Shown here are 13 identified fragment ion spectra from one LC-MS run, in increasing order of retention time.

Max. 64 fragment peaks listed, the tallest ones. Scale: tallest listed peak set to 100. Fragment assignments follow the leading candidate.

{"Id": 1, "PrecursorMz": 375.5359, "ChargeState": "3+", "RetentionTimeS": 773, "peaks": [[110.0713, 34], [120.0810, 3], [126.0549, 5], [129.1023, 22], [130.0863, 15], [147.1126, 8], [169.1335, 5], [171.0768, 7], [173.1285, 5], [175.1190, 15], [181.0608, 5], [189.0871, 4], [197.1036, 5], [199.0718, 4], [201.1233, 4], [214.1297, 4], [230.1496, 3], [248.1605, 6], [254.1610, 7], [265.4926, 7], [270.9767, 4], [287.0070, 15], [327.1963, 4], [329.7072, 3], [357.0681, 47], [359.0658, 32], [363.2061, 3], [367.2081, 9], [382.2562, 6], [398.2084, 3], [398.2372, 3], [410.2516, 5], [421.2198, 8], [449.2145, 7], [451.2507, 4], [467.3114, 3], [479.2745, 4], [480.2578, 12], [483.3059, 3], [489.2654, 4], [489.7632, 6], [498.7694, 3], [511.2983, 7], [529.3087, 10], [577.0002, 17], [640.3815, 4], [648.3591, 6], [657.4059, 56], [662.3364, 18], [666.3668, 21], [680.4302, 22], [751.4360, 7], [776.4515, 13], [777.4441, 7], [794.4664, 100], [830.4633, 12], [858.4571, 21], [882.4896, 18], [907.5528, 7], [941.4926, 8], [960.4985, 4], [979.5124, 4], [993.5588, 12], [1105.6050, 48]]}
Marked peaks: 110.0713 [immonium H]; 175.1190 [y1+]; 398.2084 [b7-H2O++]; 451.2507 [y3-NH3+]; 489.7632 [y8-H2O++]; 498.7694 [y8++]; 680.4302 [y5+]; 777.4441 [y6-H2O+]; 882.4896 [y7+]; 979.5124 [y8-NH3+]
Ranked matches:
#1 QNSDLVRHR [99%]
Mods: none; Organism: Homo sapiens

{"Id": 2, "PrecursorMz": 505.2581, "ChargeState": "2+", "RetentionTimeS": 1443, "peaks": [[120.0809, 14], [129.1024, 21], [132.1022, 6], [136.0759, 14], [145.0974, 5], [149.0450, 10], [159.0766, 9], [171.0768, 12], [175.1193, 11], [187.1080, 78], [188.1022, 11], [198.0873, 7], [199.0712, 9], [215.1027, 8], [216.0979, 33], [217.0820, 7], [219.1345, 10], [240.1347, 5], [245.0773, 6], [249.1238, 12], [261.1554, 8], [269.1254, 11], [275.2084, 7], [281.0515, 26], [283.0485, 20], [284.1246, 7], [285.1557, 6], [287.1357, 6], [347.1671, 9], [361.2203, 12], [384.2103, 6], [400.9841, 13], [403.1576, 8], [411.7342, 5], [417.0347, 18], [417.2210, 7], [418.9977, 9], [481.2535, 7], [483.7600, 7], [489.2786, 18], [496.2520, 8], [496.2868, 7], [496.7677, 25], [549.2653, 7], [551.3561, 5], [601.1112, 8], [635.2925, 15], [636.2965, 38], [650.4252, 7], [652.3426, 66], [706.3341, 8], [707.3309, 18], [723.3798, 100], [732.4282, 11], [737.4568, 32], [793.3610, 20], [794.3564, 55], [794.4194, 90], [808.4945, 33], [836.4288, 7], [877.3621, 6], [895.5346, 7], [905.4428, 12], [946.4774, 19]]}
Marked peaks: 136.0759 [immonium Y]; 175.1193 [y1+]; 188.1022 [a2+]; 198.0873 [b2-H2O+]; 199.0712 [b2-NH3+]; 216.0979 [b2+]; 269.1254 [b3-H2O+]; 287.1357 [b3+]; 361.2203 [y3+]; 489.2786 [y4+]; 496.2520 [precursor-H2O++]; 652.3426 [y5+]; 723.3798 [y6+]; 794.4194 [y7+]
Ranked matches:
#1 NTAAYQSVR [99%]
Mods: none; Organism: Homo sapiens
Likely co-fragmented peptide: NSASVYIKK, 2+, precursor 505.29. Ions: 275.2084 [y2+]; 551.3561 [y4+]; 650.4252 [y5+]; 737.4568 [y6+]; 808.4945 [y7+]

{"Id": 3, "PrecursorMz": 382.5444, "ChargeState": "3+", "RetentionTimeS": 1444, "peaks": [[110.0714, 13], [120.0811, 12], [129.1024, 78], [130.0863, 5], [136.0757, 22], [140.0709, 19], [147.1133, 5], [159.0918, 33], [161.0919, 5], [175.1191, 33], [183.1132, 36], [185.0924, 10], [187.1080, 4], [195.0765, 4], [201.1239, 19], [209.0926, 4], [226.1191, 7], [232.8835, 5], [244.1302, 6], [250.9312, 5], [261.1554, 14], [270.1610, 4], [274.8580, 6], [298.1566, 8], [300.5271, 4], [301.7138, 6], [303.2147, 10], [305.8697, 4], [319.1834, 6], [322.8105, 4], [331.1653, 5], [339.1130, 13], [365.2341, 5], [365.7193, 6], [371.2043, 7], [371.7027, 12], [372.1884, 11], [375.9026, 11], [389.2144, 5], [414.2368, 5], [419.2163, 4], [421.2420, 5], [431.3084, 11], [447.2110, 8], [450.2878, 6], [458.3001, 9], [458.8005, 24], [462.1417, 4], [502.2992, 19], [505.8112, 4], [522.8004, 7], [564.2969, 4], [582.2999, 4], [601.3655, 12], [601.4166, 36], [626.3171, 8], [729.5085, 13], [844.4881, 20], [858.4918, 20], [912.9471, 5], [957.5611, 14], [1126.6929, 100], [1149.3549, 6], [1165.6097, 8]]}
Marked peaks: 129.1024 [y1-H2O+]; 130.0863 [y1-NH3+]; 147.1133 [y1+]; 244.1302 [y2-NH3+]; 261.1554 [y2+]; 365.2341 [y6++]; 371.2043 [y3-H2O+]; 372.1884 [y3-NH3+]; 389.2144 [y3+]; 414.2368 [y7-NH3++]; 502.2992 [y4+]; 601.3655 [y5+]; 626.3171 [b6-H2O+]; 844.4881 [y7+]
Ranked matches:
#1 ETADKVLQNK [90%]
Mods: none; Organism: Homo sapiens

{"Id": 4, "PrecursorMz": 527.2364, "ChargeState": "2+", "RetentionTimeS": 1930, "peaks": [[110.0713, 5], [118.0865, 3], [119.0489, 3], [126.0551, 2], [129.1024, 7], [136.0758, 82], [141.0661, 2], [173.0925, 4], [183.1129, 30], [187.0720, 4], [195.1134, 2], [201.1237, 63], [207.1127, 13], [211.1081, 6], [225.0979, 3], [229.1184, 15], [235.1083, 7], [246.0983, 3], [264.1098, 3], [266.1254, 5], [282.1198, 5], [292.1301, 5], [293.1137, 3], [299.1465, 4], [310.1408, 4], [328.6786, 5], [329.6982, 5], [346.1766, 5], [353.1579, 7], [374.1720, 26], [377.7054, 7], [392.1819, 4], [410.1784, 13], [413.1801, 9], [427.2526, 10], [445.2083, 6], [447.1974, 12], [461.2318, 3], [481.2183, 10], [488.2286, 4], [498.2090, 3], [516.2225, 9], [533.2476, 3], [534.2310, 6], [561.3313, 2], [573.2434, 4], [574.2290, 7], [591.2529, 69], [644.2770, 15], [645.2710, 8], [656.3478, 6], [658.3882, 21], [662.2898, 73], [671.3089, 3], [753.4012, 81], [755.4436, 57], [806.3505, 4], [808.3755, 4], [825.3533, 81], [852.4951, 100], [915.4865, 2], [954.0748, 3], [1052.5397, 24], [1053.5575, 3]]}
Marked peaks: 110.0713 [immonium H]; 136.0758 [immonium Y]; 201.1237 [a2+]; 207.1127 [int(YA-CO)]; 211.1081 [b2-H2O+]; 225.0979 [int(SH)]; 229.1184 [b2+]; 235.1083 [int(YA)]; 264.1098 [int(GSH-H2O)]; 266.1254 [int(HQ)]; 282.1198 [int(GSH)]; 292.1301 [y2-H2O+]; 293.1137 [y2-NH3+]; 310.1408 [y2+]; 353.1579 [int(SHQ)]; 374.1720 [b3-H2O+]; 392.1819 [b3+]; 410.1784 [int(GSHQ)]; 413.1801 [y7++]; 445.2083 [b4-H2O+]; 447.1974 [y3+]; 516.2225 [y4-H2O+]; 534.2310 [y4+]; 573.2434 [y5-H2O+]; 574.2290 [y5-NH3+]; 591.2529 [y5+]; 644.2770 [y6-H2O+]; 662.2898 [y6+]; 825.3533 [y7+]
Ranked matches:
#1 EVYAGSHQY [99%]
Mods: none; Organism: Homo sapiens

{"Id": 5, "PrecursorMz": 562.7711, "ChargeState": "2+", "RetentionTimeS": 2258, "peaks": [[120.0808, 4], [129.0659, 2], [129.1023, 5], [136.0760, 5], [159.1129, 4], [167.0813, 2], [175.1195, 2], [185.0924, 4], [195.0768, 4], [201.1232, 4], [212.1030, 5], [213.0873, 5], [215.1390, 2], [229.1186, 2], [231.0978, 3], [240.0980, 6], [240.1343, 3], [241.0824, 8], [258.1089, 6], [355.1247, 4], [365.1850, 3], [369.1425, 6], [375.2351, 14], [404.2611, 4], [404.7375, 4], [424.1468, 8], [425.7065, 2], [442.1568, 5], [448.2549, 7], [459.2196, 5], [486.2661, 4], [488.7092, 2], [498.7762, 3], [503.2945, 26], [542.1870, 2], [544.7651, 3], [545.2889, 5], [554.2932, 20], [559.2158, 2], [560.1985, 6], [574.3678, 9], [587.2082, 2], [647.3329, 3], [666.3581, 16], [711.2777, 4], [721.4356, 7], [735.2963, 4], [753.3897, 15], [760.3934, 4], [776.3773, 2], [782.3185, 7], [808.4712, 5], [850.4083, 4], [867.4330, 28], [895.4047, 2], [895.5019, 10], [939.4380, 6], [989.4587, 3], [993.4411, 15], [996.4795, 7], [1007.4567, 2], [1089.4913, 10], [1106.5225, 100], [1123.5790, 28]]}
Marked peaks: 136.0760 [immonium Y]; 240.0980 [b2-H2O+]; 241.0824 [b2-NH3+]; 258.1089 [b2+]; 355.1247 [b3-NH3+]; 375.2351 [y3+]; 425.7065 [y7-NH3++]; 442.1568 [b4-NH3+]; 486.2661 [y4-NH3+]; 488.7092 [b8-NH3++]; 503.2945 [y4+]; 666.3581 [y5+]; 753.3897 [y6+]; 850.4083 [y7-NH3+]; 867.4330 [y7+]; 993.4411 [b8+]; 996.4795 [y8+]
Ranked matches:
#1 QENSYQSRL [99%]
Mods: none; Organism: Homo sapiens

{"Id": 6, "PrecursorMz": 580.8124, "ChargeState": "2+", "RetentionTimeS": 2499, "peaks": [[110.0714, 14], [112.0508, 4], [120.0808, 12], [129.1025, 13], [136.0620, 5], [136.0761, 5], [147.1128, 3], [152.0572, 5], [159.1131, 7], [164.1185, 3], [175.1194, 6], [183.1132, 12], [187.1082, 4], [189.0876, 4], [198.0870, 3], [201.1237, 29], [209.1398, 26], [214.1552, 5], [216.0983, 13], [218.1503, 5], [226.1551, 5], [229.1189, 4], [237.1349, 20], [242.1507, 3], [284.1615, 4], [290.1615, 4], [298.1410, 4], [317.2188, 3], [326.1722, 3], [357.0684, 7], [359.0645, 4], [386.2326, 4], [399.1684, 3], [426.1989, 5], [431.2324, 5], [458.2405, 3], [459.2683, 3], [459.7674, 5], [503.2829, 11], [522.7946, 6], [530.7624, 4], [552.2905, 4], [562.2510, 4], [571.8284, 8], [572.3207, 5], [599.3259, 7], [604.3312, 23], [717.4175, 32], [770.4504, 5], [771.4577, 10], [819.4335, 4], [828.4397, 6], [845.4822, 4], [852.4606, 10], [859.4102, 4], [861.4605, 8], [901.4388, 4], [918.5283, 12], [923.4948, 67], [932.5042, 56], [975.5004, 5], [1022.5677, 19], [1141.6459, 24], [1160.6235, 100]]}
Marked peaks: 129.1025 [y1-H2O+]; 147.1128 [y1+]; 201.1237 [a2+]; 218.1503 [y2+]; 229.1189 [b2+]; 298.1410 [b3-H2O+]; 317.2188 [y3+]; 426.1989 [b4-H2O+]; 458.2405 [y9-NH3++]; 503.2829 [y5+]; 604.3312 [y6+]; 717.4175 [y7+]; 828.4397 [y8-NH3+]; 845.4822 [y8+]; 932.5042 [y9+]; 1160.6235 [precursor+]
Ranked matches:
#1 EVSQLTGEVAK [99%]
Mods: none; Organism: Homo sapiens

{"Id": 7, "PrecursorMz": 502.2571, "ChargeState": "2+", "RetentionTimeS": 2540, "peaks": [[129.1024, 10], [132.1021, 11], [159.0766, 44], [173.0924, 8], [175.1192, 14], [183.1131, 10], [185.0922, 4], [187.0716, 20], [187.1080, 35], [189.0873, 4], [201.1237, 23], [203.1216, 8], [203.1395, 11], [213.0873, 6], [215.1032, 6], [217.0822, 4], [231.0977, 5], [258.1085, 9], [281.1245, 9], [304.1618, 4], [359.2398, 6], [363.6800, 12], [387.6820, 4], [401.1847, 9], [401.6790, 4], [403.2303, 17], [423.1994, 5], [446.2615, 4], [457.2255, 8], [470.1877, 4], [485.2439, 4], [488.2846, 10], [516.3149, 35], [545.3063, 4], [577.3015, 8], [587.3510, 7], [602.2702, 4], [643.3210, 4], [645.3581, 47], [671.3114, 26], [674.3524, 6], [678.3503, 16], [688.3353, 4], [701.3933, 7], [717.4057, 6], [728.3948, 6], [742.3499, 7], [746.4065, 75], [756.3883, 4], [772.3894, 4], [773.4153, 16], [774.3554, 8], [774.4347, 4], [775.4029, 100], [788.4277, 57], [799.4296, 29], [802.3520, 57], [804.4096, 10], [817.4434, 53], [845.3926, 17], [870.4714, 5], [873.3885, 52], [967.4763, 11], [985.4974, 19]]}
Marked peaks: 159.0766 [a2+]; 175.1192 [y1+]; 187.0716 [b2+]; 258.1085 [b3+]; 304.1618 [y2+]; 403.2303 [y3+]; 470.1877 [b5-H2O+]; 516.3149 [y4+]; 645.3581 [y5+]; 728.3948 [y6-H2O+]; 746.4065 [y6+]; 799.4296 [y7-H2O+]; 817.4434 [y7+]; 870.4714 [y8-H2O+]
Ranked matches:
#1 DAATEIVER [99%]
Mods: none; Organism: Homo sapiens

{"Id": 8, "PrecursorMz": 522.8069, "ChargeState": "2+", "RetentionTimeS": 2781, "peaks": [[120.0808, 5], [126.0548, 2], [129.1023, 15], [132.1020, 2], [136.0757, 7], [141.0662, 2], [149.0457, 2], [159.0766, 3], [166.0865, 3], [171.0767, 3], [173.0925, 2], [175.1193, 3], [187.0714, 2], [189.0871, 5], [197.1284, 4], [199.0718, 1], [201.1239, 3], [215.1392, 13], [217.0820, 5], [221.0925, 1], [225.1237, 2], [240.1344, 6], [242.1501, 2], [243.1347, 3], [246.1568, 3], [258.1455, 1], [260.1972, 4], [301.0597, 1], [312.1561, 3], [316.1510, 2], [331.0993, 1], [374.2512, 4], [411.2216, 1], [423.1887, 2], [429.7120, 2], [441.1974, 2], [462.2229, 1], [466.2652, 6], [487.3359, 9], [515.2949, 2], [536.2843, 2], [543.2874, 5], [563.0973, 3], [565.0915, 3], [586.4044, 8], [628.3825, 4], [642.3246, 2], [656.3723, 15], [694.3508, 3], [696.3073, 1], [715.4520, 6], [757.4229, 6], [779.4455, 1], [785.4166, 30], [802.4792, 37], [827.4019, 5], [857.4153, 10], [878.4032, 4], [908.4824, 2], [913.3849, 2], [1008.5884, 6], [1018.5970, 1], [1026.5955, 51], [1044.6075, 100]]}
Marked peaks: 175.1193 [y1+]; 215.1392 [a2+]; 225.1237 [b2-H2O+]; 243.1347 [b2+]; 246.1568 [y2+]; 312.1561 [b3-H2O+]; 316.1510 [int(SEV)]; 374.2512 [y3+]; 441.1974 [b4-H2O+]; 487.3359 [y4+]; 586.4044 [y5+]; 715.4520 [y6+]; 802.4792 [y7+]; 1044.6075 [precursor+]
Ranked matches:
#1 ELSEVLKAR [99%]
Mods: none; Organism: Homo sapiens

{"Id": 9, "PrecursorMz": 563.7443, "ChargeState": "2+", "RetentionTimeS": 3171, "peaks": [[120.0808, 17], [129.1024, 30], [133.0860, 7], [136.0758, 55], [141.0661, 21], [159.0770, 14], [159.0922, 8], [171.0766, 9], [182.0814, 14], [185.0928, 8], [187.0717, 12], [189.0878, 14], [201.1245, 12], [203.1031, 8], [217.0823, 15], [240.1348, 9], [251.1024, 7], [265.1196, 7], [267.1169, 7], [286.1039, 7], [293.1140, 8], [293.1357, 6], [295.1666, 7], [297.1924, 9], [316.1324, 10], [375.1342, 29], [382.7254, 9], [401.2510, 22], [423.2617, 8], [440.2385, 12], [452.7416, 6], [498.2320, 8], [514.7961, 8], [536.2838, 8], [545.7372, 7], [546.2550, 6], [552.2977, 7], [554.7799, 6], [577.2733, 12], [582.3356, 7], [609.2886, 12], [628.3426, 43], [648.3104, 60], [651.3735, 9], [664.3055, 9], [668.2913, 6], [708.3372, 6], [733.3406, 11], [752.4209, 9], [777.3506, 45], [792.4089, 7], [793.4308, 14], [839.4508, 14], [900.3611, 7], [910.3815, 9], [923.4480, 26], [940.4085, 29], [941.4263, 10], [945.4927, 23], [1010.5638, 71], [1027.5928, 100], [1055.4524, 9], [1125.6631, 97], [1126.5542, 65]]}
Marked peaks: 136.0758 [immonium Y]; 159.0770 [a2+]; 159.0922 [immonium W]; 187.0717 [b2+]; 577.2733 [y4+]; 648.3104 [y5+]; 777.3506 [y6+]; 940.4085 [y7+]; 1055.4524 [y8+]
Ranked matches:
#1 ADYEARESW [98%]
Mods: none; Organism: Homo sapiens

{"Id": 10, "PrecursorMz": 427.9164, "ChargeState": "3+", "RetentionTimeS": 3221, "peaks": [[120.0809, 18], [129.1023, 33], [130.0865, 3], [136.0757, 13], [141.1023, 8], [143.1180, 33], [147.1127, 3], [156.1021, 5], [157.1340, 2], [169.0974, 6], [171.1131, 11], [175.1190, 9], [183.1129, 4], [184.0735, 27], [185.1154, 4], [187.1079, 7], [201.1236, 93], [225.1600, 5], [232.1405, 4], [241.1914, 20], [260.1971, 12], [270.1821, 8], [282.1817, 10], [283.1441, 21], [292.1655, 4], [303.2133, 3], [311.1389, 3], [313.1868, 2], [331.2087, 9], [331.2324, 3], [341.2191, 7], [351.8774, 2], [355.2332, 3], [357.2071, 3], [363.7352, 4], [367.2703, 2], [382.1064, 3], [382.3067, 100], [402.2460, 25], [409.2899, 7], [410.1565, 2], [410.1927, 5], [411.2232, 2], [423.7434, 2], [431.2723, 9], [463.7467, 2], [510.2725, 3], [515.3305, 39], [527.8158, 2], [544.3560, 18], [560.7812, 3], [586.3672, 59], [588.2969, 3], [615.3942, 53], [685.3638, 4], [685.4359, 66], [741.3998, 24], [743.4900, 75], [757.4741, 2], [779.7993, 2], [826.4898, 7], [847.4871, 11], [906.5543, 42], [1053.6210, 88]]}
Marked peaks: 120.0809 [immonium F]; 136.0757 [immonium Y]; 175.1190 [y1+]; 201.1236 [a2+]; 283.1441 [int(FY-CO)]; 292.1655 [int(YK)]; 303.2133 [y2+]; 311.1389 [int(FY)]; 313.1868 [int(AIQ)]; 351.8774 [y8+++]; 363.7352 [y6-NH3++]; 431.2723 [y3+]; 510.2725 [int(FYKA)]; 544.3560 [y4+]; 615.3942 [y5+]; 743.4900 [y6+]; 906.5543 [y7+]; 1053.6210 [y8+]
Ranked matches:
#1 DIFYKAIQKR [99%]
Mods: none; Organism: Homo sapiens
Likely co-fragmented peptide: AVVALAVGR, 2+, precursor 428.28. Ions: 171.1131 [b2+]; 232.1405 [y2+]; 270.1821 [b3+]; 331.2087 [y3+]; 341.2191 [b4+]; 402.2460 [y4+]; 515.3305 [y5+]; 586.3672 [y6+]; 685.4359 [y7+]

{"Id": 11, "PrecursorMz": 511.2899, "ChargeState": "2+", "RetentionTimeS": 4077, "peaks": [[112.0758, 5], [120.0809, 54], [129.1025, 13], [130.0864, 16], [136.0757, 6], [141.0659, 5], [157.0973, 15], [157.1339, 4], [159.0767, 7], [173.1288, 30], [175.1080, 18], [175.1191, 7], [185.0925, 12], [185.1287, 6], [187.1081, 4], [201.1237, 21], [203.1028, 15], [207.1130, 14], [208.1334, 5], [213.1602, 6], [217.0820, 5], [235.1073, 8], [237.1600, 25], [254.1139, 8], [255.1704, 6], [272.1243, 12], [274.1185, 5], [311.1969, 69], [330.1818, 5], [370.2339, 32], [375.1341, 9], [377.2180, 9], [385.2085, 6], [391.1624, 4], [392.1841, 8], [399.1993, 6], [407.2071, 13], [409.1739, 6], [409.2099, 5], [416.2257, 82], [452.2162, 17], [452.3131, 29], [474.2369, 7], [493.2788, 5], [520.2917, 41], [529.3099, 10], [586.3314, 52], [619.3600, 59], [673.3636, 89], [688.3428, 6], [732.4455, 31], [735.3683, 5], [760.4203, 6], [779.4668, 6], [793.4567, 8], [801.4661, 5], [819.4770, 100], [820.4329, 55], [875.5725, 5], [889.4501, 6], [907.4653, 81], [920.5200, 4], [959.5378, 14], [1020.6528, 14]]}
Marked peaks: 175.1080 [a2+]; 175.1191 [y1+]; 185.0925 [b2-H2O+]; 203.1028 [b2+]; 272.1243 [b3-H2O+]; 385.2085 [b4-H2O+]; 407.2071 [y3+]; 520.2917 [y4+]; 619.3600 [y5+]; 732.4455 [y6+]; 801.4661 [y7-H2O+]; 819.4770 [y7+]; 920.5200 [y8+]
Ranked matches:
#1 TTSLVLTMR [99%]
Mods: none; Organism: Homo sapiens

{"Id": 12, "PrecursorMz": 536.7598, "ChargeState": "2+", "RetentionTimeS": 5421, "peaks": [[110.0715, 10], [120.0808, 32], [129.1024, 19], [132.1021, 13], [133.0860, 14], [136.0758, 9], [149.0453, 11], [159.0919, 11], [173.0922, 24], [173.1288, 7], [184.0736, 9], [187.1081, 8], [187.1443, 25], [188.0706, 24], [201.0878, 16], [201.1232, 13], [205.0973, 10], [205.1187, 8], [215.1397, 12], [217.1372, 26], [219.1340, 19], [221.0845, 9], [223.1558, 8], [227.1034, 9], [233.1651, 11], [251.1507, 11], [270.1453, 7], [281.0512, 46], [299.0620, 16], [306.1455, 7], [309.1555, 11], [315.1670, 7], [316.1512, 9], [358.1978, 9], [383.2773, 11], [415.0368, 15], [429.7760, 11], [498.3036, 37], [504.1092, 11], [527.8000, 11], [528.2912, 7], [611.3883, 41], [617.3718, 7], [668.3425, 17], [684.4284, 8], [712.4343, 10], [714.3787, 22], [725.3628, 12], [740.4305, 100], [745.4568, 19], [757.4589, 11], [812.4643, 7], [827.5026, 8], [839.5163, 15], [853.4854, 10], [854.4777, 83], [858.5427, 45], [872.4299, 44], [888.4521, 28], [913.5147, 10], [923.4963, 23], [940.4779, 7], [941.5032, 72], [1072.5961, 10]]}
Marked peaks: 120.0808 [immonium F]; 159.0919 [immonium W]; 173.0922 [a2+]; 201.0878 [b2+]; 205.0973 [y1+]; 306.1455 [y2+]; 668.3425 [y5+]; 725.3628 [y6+]; 872.4299 [y7+]
Ranked matches:
#1 AEFGKSFTW [90%]
Mods: none; Organism: Homo sapiens

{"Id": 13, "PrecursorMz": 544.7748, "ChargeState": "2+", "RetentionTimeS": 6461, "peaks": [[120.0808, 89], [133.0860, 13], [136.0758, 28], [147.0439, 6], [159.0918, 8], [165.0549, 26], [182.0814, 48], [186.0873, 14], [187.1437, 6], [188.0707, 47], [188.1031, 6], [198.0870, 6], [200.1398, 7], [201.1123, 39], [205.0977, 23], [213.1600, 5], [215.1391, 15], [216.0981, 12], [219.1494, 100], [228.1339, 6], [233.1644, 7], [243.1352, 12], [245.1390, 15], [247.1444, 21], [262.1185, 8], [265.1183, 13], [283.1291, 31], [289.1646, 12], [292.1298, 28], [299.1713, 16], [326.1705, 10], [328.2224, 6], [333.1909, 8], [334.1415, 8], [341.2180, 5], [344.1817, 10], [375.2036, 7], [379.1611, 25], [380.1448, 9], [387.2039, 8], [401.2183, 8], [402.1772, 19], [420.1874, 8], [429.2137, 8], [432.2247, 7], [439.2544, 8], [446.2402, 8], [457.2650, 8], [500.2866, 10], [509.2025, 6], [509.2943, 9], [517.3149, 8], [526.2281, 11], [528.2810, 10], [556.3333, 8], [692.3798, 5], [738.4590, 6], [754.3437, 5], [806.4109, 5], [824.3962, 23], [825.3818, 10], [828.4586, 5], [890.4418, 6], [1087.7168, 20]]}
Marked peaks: 120.0808 [immonium F]; 136.0758 [immonium Y]; 182.0814 [y1+]; 186.0873 [int(AN)]; 188.1031 [int(NT-CO)]; 198.0870 [int(NT-H2O)]; 200.1398 [int(NL-CO)]; 216.0981 [int(NT)]; 219.1494 [a2+]; 228.1339 [int(NL)]; 247.1444 [b2+]; 262.1185 [int(FN)]; 265.1183 [y2-H2O+]; 283.1291 [y2+]; 299.1713 [int(ANL)]; 375.2036 [int(NLF)]; 379.1611 [y3-H2O+]; 380.1448 [y3-NH3+]; 432.2247 [b4+]; 446.2402 [int(ANLF)]; 526.2281 [y4-H2O+]; 528.2810 [b5-NH3+]; 692.3798 [b6+]; 754.3437 [y6-NH3+]; 824.3962 [y7-H2O+]; 825.3818 [y7-NH3+]; 890.4418 [b8-NH3+]
Ranked matches:
#1 FVANLFNTY [99%]
Mods: none; Organism: Homo sapiens

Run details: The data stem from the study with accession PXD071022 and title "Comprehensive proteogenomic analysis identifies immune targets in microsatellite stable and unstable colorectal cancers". In terms of species, the sample is from Homo sapiens. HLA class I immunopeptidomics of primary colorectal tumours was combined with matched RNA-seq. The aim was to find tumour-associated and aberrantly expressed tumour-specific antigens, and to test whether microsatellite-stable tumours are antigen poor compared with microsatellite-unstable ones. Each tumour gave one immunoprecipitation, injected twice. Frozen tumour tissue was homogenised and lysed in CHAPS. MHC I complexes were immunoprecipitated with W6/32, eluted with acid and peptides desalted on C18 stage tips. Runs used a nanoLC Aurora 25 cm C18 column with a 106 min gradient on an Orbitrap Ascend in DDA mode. The sample: material: primary tumor tissue (colon); clinical group: colorectal adenocarcinoma; extract: HLA class I peptides (W6/32 immunoprecipitation). There was no protease digestion in this experiment. Data acquired on Orbitrap Ascend.